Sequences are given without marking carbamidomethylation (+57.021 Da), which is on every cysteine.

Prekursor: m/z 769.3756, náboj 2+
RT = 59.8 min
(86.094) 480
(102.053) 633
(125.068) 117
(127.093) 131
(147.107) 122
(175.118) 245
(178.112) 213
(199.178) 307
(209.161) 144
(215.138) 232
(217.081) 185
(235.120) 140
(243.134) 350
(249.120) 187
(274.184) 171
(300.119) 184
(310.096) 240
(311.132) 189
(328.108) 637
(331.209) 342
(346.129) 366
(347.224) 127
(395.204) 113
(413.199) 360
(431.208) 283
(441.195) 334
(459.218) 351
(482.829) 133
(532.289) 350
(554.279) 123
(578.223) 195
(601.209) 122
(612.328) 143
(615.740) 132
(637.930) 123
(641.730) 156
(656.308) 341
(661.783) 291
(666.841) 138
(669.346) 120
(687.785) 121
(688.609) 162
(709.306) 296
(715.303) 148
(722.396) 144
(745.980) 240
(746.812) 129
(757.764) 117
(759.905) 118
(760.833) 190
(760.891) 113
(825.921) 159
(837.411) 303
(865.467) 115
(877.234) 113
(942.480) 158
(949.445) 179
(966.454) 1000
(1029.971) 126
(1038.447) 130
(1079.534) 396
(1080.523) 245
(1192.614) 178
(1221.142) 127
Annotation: 175.118 -> y1 +R, 274.184 -> y2 +V, 331.209 -> y3 +G, 722.396 -> y6 +DYL, 837.411 -> y7 +D, 966.454 -> y8 +E, 1079.534 -> y9 +I, 1192.614 -> y10 +L, 217.081 -> b2 +ES, 346.129 -> b3 +E, 328.108 -> b3-H2O, 441.195 -> b4-H2O, 554.279 -> b5-H2O, 102.053 -> a1, 86.094 -> imm(L/I)
Peptide: ESELIEDDYLGVR
Match probability: 99%
Chemical formula: C66H104N16O26 | Calculated mass: 1536.7308 Da | Share of listed intensity explained: 38% | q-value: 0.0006 | Precursor neutral mass: 1536.737 Da | Order not fixed by the main ion series: E1-S2, D8-L10

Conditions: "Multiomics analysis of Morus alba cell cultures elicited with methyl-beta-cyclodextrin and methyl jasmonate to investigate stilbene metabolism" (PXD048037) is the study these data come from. This one is from Morus alba. Sample details: material: suspension culture cells; extract: total protein, phenol extraction, tryptic digest; time: 48 h. Protein digestion was performed with trypsin. The instrument in this experiment was 6550 iFunnel Q-TOF LC/MS; ions were fragmented by CID.